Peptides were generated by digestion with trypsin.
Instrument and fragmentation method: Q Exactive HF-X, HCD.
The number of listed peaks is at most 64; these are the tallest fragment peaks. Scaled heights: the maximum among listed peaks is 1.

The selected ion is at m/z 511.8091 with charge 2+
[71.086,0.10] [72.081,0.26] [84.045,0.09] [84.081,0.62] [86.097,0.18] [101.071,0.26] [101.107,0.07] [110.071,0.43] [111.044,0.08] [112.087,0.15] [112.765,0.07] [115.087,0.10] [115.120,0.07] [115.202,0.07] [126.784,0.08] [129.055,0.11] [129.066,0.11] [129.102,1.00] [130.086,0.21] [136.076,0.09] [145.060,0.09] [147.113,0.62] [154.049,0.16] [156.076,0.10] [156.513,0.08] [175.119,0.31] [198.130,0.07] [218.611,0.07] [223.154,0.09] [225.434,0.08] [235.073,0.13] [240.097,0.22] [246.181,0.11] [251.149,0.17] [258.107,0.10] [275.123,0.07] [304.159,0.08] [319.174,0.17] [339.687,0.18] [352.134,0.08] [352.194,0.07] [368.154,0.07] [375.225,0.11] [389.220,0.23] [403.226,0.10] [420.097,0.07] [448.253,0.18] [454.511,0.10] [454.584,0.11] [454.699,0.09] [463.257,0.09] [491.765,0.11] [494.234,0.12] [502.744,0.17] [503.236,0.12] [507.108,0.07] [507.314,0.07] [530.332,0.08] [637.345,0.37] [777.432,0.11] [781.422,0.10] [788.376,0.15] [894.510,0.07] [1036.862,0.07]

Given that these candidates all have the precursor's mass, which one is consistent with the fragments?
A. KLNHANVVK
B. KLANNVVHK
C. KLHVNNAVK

Candidate A, KLNHANVVK.

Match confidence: secure
What each peak is: {"immonium V": 72.081, "immonium K-NH3": 84.081, "immonium L/I": 86.097, "a(1)": 101.107, "immonium H": 110.071, "y(1)-H2O": 129.102, "y(1)-NH3": 130.086, "y(1)": 147.113, "y(2)": 246.181, "b(6)++": 339.687, "b(7)++": 389.220, "y(5)": 530.332, "b(7)": 777.432, "y(7)": 781.422, "y(8)": 894.510}